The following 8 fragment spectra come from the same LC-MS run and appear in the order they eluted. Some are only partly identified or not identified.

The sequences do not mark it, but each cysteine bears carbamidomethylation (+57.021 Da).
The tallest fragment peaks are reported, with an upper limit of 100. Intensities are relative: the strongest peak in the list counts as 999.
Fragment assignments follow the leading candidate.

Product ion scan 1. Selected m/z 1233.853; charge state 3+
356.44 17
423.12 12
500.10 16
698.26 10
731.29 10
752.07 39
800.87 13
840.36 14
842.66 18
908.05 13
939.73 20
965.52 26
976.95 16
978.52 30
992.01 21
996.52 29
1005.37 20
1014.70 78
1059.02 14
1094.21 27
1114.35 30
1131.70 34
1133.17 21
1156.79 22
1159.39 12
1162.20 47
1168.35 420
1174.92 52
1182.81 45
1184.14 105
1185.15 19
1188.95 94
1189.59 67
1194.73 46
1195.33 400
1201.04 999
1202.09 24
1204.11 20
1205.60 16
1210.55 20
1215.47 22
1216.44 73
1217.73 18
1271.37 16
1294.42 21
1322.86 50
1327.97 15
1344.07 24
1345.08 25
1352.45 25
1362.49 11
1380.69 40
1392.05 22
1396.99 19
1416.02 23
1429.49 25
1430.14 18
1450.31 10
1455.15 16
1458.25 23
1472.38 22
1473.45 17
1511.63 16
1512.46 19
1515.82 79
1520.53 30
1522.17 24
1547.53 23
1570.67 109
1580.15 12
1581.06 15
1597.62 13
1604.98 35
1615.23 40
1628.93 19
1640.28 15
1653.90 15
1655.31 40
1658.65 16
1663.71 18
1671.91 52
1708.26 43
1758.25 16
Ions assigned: [(1570.67, "y13"), (1014.70, "y18++"), (1114.35, "y20++"), (1352.45, "y26++"), (1429.49, "y28++"), (1458.25, "y29++"), (1210.55, "b14"), (1671.91, "b19"), (1655.31, "b34++"), (1472.38, "y13-H3PO4"), (965.52, "y18-H3PO4++"), (1380.69, "y28-H3PO4++"), (978.52, "b11-NH3"), (992.01, "b23-H2O++"), (1345.08, "b28-H2O++"), (1201.04, "precursor-H3PO4+++"), (1473.45, "y13-H3PO4 M+1")]
Likeliest peptide: NAVASVQNGPGGGTSSSSIGNASKS(ph)DES(ph)GAEETDKSR with an M+1 precursor
P(correct): 20%
Runners-up: NAVASVQNGPGGGTSSSSIGNASKS(ph)DESGAEETDKS(ph)R with an M+1 precursor - 15%; NAVASVQN(deam)GPGGGTSSSSIGNASKS(ph)DES(ph)GAEETDKSR - 15%; NAVASVQNGPGGGTSSSSIGNASKS(ph)DESGAEET(ph)DKSR with an M+1 precursor - 10%
Neutral mass: 3698.537 Da (M+1 peak)

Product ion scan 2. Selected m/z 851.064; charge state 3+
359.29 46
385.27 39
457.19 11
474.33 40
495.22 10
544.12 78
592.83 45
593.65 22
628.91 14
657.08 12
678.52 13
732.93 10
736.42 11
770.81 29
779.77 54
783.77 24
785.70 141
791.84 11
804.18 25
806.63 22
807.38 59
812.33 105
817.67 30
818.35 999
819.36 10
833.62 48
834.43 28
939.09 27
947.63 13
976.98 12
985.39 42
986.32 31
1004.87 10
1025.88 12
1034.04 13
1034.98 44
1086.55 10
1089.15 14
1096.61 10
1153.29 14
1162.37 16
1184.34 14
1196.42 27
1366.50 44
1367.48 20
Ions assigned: [(385.27, "y3"), (592.83, "y9++"), (783.77, "y13++"), (1196.42, "b11"), (1366.50, "b13"), (1086.55, "y9-H3PO4"), (818.35, "precursor-H3PO4+++"), (1367.48, "b13 M+1")]
Likeliest peptide: VQEQGDQKAPDAVPS(ph)RPTT(ph)PLR with an M+1 precursor
P(correct): 70%
Runners-up: VQEQGDQKAPDAVPS(ph)RPT(ph)TPLR with an M+1 precursor - 15%; VQEQGDQKAPDAVPSRPT(ph)T(ph)PLR with an M+1 precursor - 10%
Species: Mus musculus
Neutral mass: 2550.170 Da (M+1 peak)

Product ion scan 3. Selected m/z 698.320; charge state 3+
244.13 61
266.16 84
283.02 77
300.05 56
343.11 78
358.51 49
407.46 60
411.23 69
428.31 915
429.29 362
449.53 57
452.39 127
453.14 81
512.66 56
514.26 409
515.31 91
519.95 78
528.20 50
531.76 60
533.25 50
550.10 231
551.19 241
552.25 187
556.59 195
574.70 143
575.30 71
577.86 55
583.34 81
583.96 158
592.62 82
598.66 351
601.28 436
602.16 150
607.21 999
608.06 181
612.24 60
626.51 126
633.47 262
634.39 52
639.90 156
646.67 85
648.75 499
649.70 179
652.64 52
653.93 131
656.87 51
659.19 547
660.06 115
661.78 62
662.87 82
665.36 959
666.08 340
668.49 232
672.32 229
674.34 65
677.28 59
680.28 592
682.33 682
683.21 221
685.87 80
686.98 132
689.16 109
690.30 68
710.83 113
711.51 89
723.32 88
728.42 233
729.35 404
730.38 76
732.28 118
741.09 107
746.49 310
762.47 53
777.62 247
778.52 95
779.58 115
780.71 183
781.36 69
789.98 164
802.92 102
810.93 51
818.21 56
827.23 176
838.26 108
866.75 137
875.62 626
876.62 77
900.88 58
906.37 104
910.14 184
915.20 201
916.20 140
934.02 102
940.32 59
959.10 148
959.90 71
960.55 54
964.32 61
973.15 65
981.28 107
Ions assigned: [(514.26, "y5"), (601.28, "y6"), (672.32, "y7"), (729.35, "y8"), (556.59, "y12++"), (648.75, "y14++"), (710.83, "b14++"), (746.49, "b15++"), (789.98, "b16++"), (633.47, "b13-H3PO4++"), (661.78, "b14-H3PO4++"), (741.09, "b16-H3PO4++"), (682.33, "b13++ or b6"), (665.36, "precursor-H3PO4+++"), (515.31, "y5 M+1"), (602.16, "y6 M+1"), (730.38, "y8 M+1")]
Likeliest peptide: S(ph)AASREDLAGPDIGASPQGGR with an M+1 precursor
P(correct): 50%
Runners-up: SAAS(ph)REDLAGPDIGASPQGGR with an M+1 precursor - 40%
Species: Mus musculus
Neutral mass: 2091.938 Da (M+1 peak)

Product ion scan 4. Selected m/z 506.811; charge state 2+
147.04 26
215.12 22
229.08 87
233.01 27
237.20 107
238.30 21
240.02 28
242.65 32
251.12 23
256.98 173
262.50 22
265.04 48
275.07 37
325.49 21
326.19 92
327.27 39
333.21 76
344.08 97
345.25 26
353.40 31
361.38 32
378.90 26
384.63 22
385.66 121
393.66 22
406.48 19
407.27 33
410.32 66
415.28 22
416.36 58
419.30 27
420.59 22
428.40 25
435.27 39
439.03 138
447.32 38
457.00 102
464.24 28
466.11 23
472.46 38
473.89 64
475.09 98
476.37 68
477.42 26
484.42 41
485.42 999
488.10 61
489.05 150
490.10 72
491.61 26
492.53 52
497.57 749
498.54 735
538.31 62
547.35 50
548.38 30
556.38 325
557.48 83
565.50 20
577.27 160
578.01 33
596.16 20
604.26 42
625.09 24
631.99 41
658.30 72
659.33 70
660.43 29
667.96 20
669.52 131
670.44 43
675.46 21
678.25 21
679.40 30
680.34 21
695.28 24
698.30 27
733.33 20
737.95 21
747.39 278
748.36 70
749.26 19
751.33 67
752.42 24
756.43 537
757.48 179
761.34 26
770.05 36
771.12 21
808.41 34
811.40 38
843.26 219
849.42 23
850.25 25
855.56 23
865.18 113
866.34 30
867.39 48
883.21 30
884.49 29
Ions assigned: [(147.04, "y1"), (275.07, "y2"), (556.38, "y5"), (669.52, "y6"), (756.43, "y7"), (855.56, "y8"), (256.98, "b3"), (344.08, "b4"), (326.19, "b4-H2O"), (439.03, "b5-H2O"), (849.42, "b9-NH3"), (229.08, "a3"), (457.00, "b5 or y9++"), (497.57, "precursor-H2O++"), (557.48, "y5 M+1"), (670.44, "y6 M+1"), (757.48, "y7 M+1")]
Likeliest peptide: (carb)-GGVSLPALKK
P(correct): 80%
Runners-up: none
Neutral mass: 1011.607 Da

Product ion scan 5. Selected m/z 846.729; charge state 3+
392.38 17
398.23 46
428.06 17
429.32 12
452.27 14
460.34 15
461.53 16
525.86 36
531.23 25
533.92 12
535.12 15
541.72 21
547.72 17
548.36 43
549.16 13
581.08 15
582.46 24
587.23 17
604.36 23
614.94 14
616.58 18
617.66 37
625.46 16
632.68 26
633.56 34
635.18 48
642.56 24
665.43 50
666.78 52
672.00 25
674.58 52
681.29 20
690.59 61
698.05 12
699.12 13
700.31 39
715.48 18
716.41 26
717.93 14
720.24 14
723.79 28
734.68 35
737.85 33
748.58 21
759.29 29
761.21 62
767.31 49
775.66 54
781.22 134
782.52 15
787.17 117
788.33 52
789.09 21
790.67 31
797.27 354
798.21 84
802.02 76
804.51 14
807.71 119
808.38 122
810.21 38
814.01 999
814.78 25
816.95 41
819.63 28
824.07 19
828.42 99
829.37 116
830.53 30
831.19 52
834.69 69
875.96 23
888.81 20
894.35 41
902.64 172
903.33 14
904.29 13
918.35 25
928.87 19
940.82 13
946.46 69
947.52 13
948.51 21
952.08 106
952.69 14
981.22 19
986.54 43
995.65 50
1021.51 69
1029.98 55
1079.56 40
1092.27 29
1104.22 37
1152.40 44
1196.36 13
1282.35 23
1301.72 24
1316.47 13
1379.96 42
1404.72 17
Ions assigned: [(548.36, "y5"), (666.78, "b11++"), (902.64, "b16++"), (952.08, "b17++"), (995.65, "b18++"), (716.41, "y7-H2O"), (829.37, "y8-H2O"), (808.38, "y16-H2O++"), (674.58, "b12-H3PO4++"), (797.27, "b15-H3PO4++"), (814.01, "precursor-H3PO4+++")]
Likeliest peptide: S(ph)RGVS(ph)QEKDGQISSAIVSSVQSK with an M+1 precursor
P(correct): 90%
Runners-up: none
Bonds covered: 4 of 22
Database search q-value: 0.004
Species: Mus musculus
Neutral mass: 2537.165 Da (M+1 peak)

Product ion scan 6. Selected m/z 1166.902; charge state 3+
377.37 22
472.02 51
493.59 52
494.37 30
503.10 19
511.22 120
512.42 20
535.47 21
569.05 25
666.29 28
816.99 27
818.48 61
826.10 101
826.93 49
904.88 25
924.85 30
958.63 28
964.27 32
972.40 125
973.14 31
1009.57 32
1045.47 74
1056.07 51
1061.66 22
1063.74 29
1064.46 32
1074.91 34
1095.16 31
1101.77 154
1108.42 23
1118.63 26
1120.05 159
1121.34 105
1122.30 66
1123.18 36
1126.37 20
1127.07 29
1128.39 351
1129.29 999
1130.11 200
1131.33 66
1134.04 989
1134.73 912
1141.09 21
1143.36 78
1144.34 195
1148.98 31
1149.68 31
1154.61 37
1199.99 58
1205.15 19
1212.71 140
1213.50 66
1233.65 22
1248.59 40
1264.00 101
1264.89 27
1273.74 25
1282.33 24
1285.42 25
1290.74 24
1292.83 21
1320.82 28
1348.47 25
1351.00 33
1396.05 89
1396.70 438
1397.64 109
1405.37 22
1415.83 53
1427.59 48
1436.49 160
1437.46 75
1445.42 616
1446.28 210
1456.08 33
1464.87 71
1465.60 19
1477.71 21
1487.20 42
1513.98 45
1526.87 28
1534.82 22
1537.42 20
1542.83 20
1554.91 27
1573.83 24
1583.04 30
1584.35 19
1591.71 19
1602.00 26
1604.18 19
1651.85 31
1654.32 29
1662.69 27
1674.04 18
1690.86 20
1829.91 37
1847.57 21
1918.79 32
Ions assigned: [(1144.34, "y11"), (826.10, "y17++"), (1129.29, "y22++"), (1212.71, "y23++"), (1396.70, "y27++"), (1445.42, "y28++"), (1127.07, "b21++"), (1264.00, "b24++"), (1120.05, "y22-H2O++"), (1436.49, "y28-H2O++"), (511.22, "b5-H3PO4"), (818.48, "b8-H3PO4"), (1465.60, "b14-H3PO4"), (1464.87, "b29-H3PO4++"), (972.40, "y9 or b18-H3PO4++"), (1134.04, "precursor-H3PO4+++")]
Likeliest peptide: AKVET(ph)PPLSAS(ph)PPQQRPPGPGTGDSAQTLPSLR with an M+1 precursor
P(correct): 75%
Runners-up: AKVET(ph)PPLSAS(ph)PPQQ(deam)RPPGPGTGDSAQTLPSLR - 10%; AKVET(ph)PPLSAS(ph)PPQ(deam)QRPPGPGTGDSAQTLPSLR - 5%
Species: Mus musculus
Neutral mass: 3497.684 Da (M+1 peak)

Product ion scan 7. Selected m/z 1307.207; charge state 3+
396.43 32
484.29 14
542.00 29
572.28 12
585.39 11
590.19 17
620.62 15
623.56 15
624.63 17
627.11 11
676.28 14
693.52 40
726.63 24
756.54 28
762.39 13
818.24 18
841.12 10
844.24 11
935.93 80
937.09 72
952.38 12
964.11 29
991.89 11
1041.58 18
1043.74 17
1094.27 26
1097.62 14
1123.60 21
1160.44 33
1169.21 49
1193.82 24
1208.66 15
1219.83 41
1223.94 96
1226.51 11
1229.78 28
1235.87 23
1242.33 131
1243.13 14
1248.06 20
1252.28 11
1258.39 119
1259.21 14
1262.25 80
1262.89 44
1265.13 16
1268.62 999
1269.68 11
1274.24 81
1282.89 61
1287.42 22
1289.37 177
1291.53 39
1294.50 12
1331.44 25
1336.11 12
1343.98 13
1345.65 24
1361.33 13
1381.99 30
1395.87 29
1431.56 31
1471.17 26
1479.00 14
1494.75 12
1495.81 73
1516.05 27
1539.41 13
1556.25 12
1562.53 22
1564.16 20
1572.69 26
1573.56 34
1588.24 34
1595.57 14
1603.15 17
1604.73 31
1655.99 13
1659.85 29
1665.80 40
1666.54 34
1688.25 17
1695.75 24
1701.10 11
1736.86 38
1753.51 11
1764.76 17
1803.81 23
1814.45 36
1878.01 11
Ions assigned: [(693.52, "y6"), (935.93, "y16++"), (1572.69, "y27++"), (1665.80, "y29++"), (1562.53, "b15"), (1345.65, "y12-H2O"), (1588.24, "y28-H3PO4++"), (1229.78, "b23-H3PO4++"), (1604.73, "b29-H2O++"), (1736.86, "b31-H2O++"), (1258.39, "b34+++ or y34-NH3+++"), (1274.24, "precursor-H3PO4+++")]
Likeliest peptide: ELGDSSGEGPEFVEEEEEVALRS(ph)DS(ph)EGSDYTPGKK with an M+1 precursor
P(correct): 40%
Runners-up: ELGDSSGEGPEFVEEEEEVALRS(ph)DSEGSDYT(ph)PGKK with an M+1 precursor - 15%; ELGDSSGEGPEFVEEEEEVALRS(ph)DSEGS(ph)DYTPGKK with an M+1 precursor - 15%; ELGDSSGEGPEFVEEEEEVALRSDS(ph)EGSDYT(ph)PGKK with an M+1 precursor - 5%
Neutral mass: 3918.599 Da (M+1 peak)

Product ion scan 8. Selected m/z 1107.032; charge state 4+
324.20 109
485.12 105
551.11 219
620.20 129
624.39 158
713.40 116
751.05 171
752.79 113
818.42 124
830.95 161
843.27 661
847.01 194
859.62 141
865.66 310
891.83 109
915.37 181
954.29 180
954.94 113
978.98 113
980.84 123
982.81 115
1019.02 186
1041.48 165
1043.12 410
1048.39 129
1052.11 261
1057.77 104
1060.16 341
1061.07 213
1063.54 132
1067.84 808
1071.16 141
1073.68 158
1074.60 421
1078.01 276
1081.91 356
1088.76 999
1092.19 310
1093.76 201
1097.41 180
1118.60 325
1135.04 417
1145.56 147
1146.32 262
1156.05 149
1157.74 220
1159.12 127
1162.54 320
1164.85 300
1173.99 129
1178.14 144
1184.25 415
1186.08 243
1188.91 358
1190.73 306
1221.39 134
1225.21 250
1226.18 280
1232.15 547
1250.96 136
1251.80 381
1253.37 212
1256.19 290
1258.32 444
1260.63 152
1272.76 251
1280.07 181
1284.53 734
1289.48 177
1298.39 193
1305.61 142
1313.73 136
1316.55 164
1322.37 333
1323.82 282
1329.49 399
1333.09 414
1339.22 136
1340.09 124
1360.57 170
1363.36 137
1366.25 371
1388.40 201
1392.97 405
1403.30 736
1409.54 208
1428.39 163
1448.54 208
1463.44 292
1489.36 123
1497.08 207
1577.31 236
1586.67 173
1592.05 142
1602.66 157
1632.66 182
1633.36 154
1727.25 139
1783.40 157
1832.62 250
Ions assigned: [(859.62, "y8"), (1043.12, "y20++"), (1190.73, "y23++"), (978.98, "y27+++"), (1632.66, "y30++"), (1088.76, "y30+++"), (1164.85, "y32+++"), (1322.37, "y36+++"), (818.42, "b7"), (1048.39, "b9"), (1333.09, "b23++"), (1727.25, "b31++"), (1783.40, "b32++"), (1232.15, "b33+++"), (713.40, "y7-H2O"), (1225.21, "y24-H3PO4++"), (915.37, "b8-H2O"), (1323.82, "b23-H2O++"), (1284.53, "b22++ or y35+++"), (1289.48, "y25-H3PO4++ or y36-H3PO4+++"), (1081.91, "precursor-H3PO4++++")]
Likeliest peptide: NSQMLDEDDILSEMQKS(ph)PVVNLPDKTTGASQLQGSPEITK with an M+1 precursor
P(correct): 50%
Runners-up: NSQMLDEDDILS(ph)EMQKSPVVNLPDKTTGASQLQGSPEITK with an M+1 precursor - 5%
Neutral mass: 4424.099 Da (M+1 peak)

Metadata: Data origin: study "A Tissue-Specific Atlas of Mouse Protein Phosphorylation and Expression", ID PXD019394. Species of origin: Mus musculus. Conditions of this sample: run type: fraction series; material: testis; extract: phosphopeptides, SCX-IMAC enrichment; fraction: 8. Protein digestion was performed with trypsin. The instrument in this experiment was LTQ Orbitrap; ions were fragmented by CID. Fragment m/z values are accurate only to about 0.5.